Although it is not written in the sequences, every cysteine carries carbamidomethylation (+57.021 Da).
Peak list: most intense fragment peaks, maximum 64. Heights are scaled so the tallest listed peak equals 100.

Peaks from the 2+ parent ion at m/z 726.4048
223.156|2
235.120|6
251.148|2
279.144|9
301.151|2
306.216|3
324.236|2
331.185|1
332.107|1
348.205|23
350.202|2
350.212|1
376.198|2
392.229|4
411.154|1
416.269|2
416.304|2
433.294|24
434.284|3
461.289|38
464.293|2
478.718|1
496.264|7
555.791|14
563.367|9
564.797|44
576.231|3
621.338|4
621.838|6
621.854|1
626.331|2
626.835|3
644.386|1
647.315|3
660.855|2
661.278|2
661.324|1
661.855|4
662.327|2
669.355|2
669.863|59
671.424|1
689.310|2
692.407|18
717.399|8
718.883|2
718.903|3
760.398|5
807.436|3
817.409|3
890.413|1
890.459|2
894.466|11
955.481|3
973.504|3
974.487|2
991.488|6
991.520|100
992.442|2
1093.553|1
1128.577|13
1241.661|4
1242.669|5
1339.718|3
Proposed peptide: IPIHPSDEFLKR (confidence 99%)
Modifications: none | Calculated monoisotopic mass: 1450.7932 Da | Bonds covered: 9 of 11 | Measured neutral mass: 1450.795 Da | Stretches of unproven order: L10-R12
Matched peaks: 416.30 y3, 563.37 y4, 692.41 y5, 807.44 y6, 894.47 y7, 991.52 y8, 496.26 y8^2, 1128.58 y9, 564.80 y9^2, 1241.66 y10, 621.34 y10^2, 669.86 y11^2, 461.29 b4, 760.40 b7, 973.50 y8-H2O, 974.49 y8-NH3, 555.79 y9-H2O^2, 660.86 y11-H2O^2, 306.22 b3-H2O, 433.29 a4, 717.40 prec-H2O^2, 223.16 int(IH-CO), 235.12 int(HP), 251.15 int(IH), 332.11 int(SDE), 348.21 int(PIH), 576.23 int(PSDEF), 647.32 int(PIHPSD), 689.31 int(PSDEFL), 621.84 y10^2 M+1, 1242.67 y10 M+1

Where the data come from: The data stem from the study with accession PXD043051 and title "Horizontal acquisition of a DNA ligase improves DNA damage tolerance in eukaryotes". The material is from Adineta vaga. Experimental condition: material: whole animal soluble protein extract. The peptides come from proteins digested with trypsin. Instrument used: timsTOF Pro.